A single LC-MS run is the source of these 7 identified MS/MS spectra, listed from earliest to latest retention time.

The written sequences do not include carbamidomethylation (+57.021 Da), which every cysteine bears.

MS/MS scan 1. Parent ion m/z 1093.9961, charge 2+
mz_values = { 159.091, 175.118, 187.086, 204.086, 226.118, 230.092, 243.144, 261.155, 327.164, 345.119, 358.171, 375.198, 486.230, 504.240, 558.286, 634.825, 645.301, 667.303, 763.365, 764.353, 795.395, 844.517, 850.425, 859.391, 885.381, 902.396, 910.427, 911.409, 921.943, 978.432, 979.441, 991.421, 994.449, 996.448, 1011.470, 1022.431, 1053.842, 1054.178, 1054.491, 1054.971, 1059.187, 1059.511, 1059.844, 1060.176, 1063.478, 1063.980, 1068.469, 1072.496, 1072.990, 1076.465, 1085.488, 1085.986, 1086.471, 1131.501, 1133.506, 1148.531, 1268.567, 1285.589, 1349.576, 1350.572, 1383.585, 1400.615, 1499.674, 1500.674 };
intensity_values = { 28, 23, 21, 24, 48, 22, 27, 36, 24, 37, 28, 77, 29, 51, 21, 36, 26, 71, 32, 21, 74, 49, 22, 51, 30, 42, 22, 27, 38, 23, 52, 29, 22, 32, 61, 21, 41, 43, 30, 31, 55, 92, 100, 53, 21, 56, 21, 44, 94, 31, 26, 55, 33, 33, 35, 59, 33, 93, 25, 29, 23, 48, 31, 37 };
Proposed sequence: (+43.01)-WDTNKVDHHTDKYENNK, probability 99%
Error: -0.0 ppm
Observed mass: 2185.978 Da
Residues whose order the peaks leave open: T3-K5, N16-K17
Fragment assignments:
| m/z | ion |
|---|---|
| 1285.589 | y10 |
| 375.198 | y3 |
| 795.395 | y6 |
| 667.303 | y5 |
| 1011.470 | y8 |
| 1148.531 | y9 |
| 1085.986 | precursor-NH3^2+ iso1 |
| 504.240 | y4 |
| 1400.615 | y11 |
| 902.396 | b7 |
| 921.943 | y15^2+ |
| 1500.674 | y12 iso1 |
| 345.119 | b2 |
| 261.155 | y2 |
| 1131.501 | y9-NH3 |
| 1268.567 | y10-NH3 |
| 1499.674 | y12 |
| 486.230 | y4-H2O |
| 159.091 | W immonium |
| 358.171 | y3-NH3 |
| 243.144 | y2-H2O |
| 1085.488 | precursor-NH3^2+ |
| 1383.585 | y11-NH3 |
| 910.427 | y7 |
| 994.449 | y8-NH3 |
| 230.092 | b1 |
| 1022.431 | b8-NH3 |

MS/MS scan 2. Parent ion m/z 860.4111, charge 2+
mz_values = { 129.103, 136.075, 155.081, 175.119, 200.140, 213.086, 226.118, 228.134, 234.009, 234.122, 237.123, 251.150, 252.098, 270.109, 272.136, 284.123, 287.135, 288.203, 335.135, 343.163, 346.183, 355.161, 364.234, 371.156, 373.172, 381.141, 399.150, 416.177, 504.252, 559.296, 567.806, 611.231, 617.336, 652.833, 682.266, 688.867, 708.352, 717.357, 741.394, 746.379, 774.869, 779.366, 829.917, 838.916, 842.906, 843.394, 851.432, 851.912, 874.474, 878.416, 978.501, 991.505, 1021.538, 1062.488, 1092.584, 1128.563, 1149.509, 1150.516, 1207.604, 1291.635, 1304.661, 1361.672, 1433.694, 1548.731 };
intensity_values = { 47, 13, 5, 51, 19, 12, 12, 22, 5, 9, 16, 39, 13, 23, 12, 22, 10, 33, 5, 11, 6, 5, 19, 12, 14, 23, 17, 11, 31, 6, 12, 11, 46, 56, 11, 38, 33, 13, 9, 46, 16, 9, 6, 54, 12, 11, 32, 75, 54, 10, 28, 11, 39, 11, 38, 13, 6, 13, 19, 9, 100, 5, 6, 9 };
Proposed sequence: (+43.01)-KDEPDAFKELGTGNR, probability 90%
Error: -8.6 ppm
Observed mass: 1718.808 Da
Residues whose order the peaks leave open: G11-T12, G13-N14
Fragment assignments:
| m/z | ion |
|---|---|
| 1304.661 | y12 |
| 851.912 | precursor-NH3^2+ |
| 652.833 | y12^2+ |
| 874.474 | y8 |
| 175.119 | y1 |
| 617.336 | y6 |
| 746.379 | y7 |
| 1021.538 | y9 |
| 1092.584 | y10 |
| 708.352 | y13-H2O^2+ |
| 504.252 | y5 |
| 270.109 | b2-NH3 |
| 284.123 | internal PDA |
| 1207.604 | y11 |
| 399.150 | b3-NH3 |
| 774.869 | y14^2+ |
| 717.357 | y13^2+ |
| 272.136 | y2-NH3 |
| 213.086 | internal PD |
| 682.266 | b6-NH3 |
| 416.177 | b3 |
| 611.231 | b5-NH3 |
| 287.135 | b2 |
| 1548.731 | y14 |
| 1433.694 | y13 |
| 346.183 | y3 |

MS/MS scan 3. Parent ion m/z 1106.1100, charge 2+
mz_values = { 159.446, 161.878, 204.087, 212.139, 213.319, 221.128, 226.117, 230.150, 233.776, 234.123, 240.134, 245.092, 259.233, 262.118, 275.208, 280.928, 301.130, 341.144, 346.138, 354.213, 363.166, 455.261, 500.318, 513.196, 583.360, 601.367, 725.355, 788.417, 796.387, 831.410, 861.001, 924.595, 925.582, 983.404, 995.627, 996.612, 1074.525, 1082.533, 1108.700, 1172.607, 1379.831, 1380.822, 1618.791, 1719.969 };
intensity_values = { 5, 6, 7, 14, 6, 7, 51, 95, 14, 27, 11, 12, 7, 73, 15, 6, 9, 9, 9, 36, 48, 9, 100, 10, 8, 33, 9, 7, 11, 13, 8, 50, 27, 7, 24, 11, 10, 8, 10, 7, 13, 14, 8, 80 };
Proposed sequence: NFTKPQDGDVIAPLITPQKK at M+1, probability 90%
Observed mass: 2210.205 Da (M+1 peak)
Residues whose order the peaks leave open: N1-F2, P5-D7, G8-V10, P13-I15, P17-Q18
Fragment assignments:
| m/z | ion |
|---|---|
| 500.318 | y4 |
| 230.150 | internal TK |
| 1719.969 | y16 |
| 262.118 | b2 |
| 226.117 | internal PQ |
| 924.595 | y8 |
| 363.166 | b3 |
| 354.213 | internal KPQ |
| 601.367 | y5 |
| 234.123 | a2 |
| 995.627 | y9 |
| 275.208 | y2 |
| 212.139 | internal TK-H2O |
| 831.410 | b7 |
| 1379.831 | y13 |
| 245.092 | b2-NH3 |
| 513.196 | internal PQDGD |
| 1108.700 | y10 |
| 341.144 | internal PQD |
| 346.138 | b3-NH3 |
| 455.261 | internal TKPQ |
| 583.360 | y5-H2O |

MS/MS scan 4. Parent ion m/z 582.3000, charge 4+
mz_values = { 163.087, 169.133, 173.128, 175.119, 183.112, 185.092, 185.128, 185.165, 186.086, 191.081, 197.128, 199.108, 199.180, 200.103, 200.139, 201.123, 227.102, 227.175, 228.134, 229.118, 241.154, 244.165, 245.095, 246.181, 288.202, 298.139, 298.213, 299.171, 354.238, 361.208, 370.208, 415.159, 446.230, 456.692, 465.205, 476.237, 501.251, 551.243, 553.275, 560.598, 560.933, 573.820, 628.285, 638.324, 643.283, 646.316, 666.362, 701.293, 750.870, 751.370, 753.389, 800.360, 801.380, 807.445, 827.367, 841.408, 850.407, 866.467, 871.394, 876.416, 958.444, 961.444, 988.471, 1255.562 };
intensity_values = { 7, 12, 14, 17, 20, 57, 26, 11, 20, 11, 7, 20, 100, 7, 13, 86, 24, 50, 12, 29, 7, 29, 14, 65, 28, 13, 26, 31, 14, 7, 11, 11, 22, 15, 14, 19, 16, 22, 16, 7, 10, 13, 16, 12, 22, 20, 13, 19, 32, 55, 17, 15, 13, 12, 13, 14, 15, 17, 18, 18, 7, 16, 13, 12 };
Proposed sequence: LIAINANDPEASKFHDIDDVK at M+1, probability 90%
Observed mass: 2325.171 Da (M+1 peak)
Residues whose order the peaks leave open: I4-D8, P9-K13, H15-I17, V20-K21
Fragment assignments:
| m/z | ion |
|---|---|
| 199.180 | a2 |
| 246.181 | y2 |
| 751.370 | y13^2+ iso1 |
| 227.175 | b2 |
| 750.870 | y13^2+ |
| 299.171 | internal AIN |
| 298.213 | b3 |
| 476.237 | y4 |
| 841.408 | y7 |
| 298.139 | internal PEA |
| 988.471 | y8 |
| 415.159 | internal NAND |
| 370.208 | internal AINA |
| 361.208 | y3 |

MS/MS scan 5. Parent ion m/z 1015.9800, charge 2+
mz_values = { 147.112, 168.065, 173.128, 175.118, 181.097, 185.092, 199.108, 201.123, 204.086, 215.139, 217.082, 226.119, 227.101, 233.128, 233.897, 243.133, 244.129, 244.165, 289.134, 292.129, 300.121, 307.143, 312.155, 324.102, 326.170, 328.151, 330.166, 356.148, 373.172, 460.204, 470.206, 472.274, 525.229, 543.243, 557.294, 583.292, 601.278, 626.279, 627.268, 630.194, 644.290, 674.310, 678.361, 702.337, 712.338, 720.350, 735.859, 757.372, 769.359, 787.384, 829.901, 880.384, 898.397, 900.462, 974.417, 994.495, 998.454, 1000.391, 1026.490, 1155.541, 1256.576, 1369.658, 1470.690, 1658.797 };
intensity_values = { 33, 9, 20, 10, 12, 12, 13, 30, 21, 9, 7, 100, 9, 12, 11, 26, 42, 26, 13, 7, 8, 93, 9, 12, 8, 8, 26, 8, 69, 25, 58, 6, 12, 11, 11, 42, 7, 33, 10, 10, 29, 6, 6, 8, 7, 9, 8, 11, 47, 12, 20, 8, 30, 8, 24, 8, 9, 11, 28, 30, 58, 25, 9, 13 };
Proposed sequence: (+43.01)-SLESTTLTEKEGEIYCK, probability 99%
Error: -2.9 ppm
Observed mass: 2029.945 Da
Residues whose order the peaks leave open: S1-L2
Fragment assignments:
| m/z | ion |
|---|---|
| 226.119 | b2-H2O |
| 307.143 | y2 |
| 373.172 | b3 |
| 470.206 | y3 |
| 1256.576 | y10 |
| 769.359 | y6 |
| 244.129 | b2 |
| 583.292 | y4 |
| 147.112 | y1 |
| 1155.541 | y9 |
| 898.397 | y7 |
| 644.290 | b6-H2O |
| 1026.490 | y8 |
| 330.166 | internal LES |
| 243.133 | internal LE |
| 1369.658 | y11 |
| 460.204 | b4 |
| 829.901 | y14^2+ |
| 289.134 | y2-H2O |
| 1658.797 | y14 |
| 324.102 | internal YC |
| 757.372 | b7-H2O |
| 543.243 | b5-H2O |
| 215.139 | internal TL |
| 312.155 | internal LES-H2O |
| 880.384 | y7-H2O |
| 735.859 | y12^2+ |
| 217.082 | internal ES |
| 712.338 | y5 |
| 472.274 | internal LTEK |

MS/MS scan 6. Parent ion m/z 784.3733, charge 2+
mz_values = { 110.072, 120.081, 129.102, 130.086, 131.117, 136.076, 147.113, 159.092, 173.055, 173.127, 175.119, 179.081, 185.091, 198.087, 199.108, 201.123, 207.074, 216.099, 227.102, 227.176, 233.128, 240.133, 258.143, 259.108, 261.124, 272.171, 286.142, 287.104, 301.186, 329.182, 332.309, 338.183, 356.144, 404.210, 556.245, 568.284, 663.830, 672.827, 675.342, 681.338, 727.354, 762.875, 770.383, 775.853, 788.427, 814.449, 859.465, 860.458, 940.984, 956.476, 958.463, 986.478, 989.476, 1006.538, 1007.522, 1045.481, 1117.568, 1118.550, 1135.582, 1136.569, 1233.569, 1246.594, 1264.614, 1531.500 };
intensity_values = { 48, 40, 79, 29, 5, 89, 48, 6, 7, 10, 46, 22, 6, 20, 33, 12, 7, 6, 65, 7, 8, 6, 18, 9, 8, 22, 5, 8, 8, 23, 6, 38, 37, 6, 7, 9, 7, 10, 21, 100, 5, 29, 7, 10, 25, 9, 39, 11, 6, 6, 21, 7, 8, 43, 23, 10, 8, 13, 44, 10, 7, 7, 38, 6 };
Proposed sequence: (+43.01)-YPEEFALRDQEK, probability 99%
Error: +0.4 ppm
Observed mass: 1566.732 Da
Residues whose order the peaks leave open: R8-D9, Q10-E11
Fragment assignments:
| m/z | ion |
|---|---|
| 681.338 | y11^2+ |
| 136.076 | Y immonium |
| 129.102 | y1-H2O |
| 227.102 | internal PE |
| 147.113 | y1 |
| 1135.582 | y9 |
| 1006.538 | y8 |
| 120.081 | F immonium |
| 859.465 | y7 |
| 1264.614 | y10 |
| 356.144 | internal PEE |
| 199.108 | internal PE-CO |
| 130.086 | y1-NH3 |
| 788.427 | y6 |
| 179.081 | a1 |
| 675.342 | y5 |
| 258.143 | y2-H2O |
| 1118.550 | y9-NH3 |
| 672.827 | y11-NH3^2+ |
| 775.853 | precursor-NH3^2+ |
| 568.284 | y9^2+ |
| 1117.568 | y9-H2O |
| 207.074 | b1 |
| 1246.594 | y10-H2O |
| 404.210 | y3 |

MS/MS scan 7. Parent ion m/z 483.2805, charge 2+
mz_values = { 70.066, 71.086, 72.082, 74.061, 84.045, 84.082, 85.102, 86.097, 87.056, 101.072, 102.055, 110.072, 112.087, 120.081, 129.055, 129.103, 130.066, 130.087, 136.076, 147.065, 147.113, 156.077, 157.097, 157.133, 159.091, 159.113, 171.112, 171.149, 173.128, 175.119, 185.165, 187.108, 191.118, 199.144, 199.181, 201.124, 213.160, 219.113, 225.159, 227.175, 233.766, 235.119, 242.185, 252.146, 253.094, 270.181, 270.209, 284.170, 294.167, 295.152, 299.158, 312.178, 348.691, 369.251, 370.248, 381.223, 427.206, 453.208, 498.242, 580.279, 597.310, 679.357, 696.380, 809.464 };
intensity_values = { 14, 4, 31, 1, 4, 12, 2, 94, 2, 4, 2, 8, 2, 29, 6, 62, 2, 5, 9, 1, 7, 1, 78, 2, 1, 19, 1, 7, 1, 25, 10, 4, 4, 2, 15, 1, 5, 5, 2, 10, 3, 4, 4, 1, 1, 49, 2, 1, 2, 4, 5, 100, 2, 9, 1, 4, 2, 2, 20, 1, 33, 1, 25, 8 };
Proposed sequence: (+43.01)-LLVVADHR, probability 99%
Error: +1.1 ppm
Observed mass: 964.546 Da
Residues whose order the peaks leave open: none
Fragment assignments:
| m/z | ion |
|---|---|
| 312.178 | y2 |
| 86.097 | L/I immonium |
| 157.097 | b1 |
| 129.103 | a1 |
| 270.181 | b2 |
| 597.310 | y5 |
| 72.082 | V immonium |
| 696.380 | y6 |
| 175.119 | y1 |
| 498.242 | y4 |
| 185.165 | internal LV-CO |
| 369.251 | b3 |
| 110.072 | H immonium |
| 809.464 | y7 |
| 171.149 | internal VV-CO |
| 213.160 | internal LV |
| 299.158 | y5^2+ |
| 242.185 | a2 |
| 295.152 | y2-NH3 |
| 199.144 | internal VV |
| 348.691 | y6^2+ |
| 427.206 | y3 |
| 112.087 | R-NH3 immonium |
| 294.167 | y2-H2O |
| 679.357 | y6-NH3 |
| 253.094 | internal DH |
| 171.112 | internal VA |
| 580.279 | y5-NH3 |

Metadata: Species of origin: Homo sapiens. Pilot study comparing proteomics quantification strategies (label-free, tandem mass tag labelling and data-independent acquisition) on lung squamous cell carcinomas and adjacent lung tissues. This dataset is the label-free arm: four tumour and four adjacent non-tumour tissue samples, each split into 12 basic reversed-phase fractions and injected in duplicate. Enzymatic digestion was performed using trypsin. Peptides were fragmented with HCD.